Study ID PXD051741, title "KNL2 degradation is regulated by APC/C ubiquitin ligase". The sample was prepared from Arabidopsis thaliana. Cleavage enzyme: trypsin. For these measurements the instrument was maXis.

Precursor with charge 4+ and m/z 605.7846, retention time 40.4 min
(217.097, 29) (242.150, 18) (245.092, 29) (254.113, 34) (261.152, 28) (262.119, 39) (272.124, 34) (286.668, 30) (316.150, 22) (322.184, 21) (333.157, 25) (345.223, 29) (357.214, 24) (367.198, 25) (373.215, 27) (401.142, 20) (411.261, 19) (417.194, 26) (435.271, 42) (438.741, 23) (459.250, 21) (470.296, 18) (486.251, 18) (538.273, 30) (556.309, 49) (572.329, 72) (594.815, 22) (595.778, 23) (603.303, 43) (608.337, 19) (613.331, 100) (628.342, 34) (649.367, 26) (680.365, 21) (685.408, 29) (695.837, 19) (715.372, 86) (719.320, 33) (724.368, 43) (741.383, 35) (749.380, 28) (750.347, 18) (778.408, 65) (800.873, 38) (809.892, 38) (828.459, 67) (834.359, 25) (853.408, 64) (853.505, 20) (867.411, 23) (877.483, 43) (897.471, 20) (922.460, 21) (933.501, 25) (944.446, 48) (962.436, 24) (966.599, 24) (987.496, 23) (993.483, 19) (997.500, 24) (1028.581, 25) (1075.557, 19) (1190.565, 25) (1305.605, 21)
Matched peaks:
* 245.092 = b2-17
* 254.113 = SSP-18 internal
* 262.119 = b2
* 272.124 = SSP internal
* 286.668 = y4^2
* 322.184 = y2
* 417.194 = SSEI internal
* 435.271 = y3
* 486.251 = y8-17^2
* 538.273 = y9^2
* 572.329 = y4
* 685.408 = y5
* 750.347 = y13^2
* 800.873 = y14^2
* 944.446 = y17^2
* 1075.557 = y9
* 1190.565 = y10
* 1305.605 = y11
Matches:
1) FNSSPSSLTGHDDSSSEIHIFR (confidence 0.99)
Modifications: none | Chemical formula: C103H154N30O38 | Calculated mass: 2419.1040 Da | Backbone bonds with an ion: 11 of 21 | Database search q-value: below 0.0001 | Source protein: Sister-chromatid cohesion protein 3 (SCC3, O82265) | Residues: 421-442 | Taxon: Arabidopsis thaliana | Residues the ladder does not order: F1-N2, S3-P5, S6-L8, G10-H11, S14-E17, F21-R22